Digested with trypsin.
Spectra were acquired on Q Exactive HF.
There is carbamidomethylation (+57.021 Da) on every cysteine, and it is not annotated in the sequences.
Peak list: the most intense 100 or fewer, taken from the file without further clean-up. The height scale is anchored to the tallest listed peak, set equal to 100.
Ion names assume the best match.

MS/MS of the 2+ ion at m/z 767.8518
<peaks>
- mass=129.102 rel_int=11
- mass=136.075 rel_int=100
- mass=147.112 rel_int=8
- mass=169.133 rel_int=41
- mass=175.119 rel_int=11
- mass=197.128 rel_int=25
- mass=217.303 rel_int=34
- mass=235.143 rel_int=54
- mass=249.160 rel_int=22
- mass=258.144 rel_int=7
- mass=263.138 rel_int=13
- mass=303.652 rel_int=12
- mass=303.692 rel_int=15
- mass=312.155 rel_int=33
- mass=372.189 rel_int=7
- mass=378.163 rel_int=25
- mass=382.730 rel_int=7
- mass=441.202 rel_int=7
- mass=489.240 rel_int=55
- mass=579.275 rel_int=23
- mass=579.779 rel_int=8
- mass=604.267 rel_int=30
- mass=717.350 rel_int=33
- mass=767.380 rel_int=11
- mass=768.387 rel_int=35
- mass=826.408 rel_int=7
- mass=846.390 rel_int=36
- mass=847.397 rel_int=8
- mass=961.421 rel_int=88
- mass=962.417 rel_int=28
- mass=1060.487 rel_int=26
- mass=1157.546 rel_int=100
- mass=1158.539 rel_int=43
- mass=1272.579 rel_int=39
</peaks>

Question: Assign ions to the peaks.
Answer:
y1 +R 175.12
y4 +GQE 489.24
y5 +D 604.27
y6 +L 717.35
y7 +E 846.39
y8 +D 961.42
y9 +V 1060.49
y10 +P 1157.55
y10^2+ 579.28
y11 +D 1272.58
b2 +VY 263.14
b3 +D 378.16
a2 235.14
PV-28 internal 169.13
PV internal 197.13
DPV internal 312.16
immonium Y 136.08
y10^2+ 13C 579.78
y7 13C 847.40
y8 13C 962.42

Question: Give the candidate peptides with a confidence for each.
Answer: VYDPVDELDGQER (very high)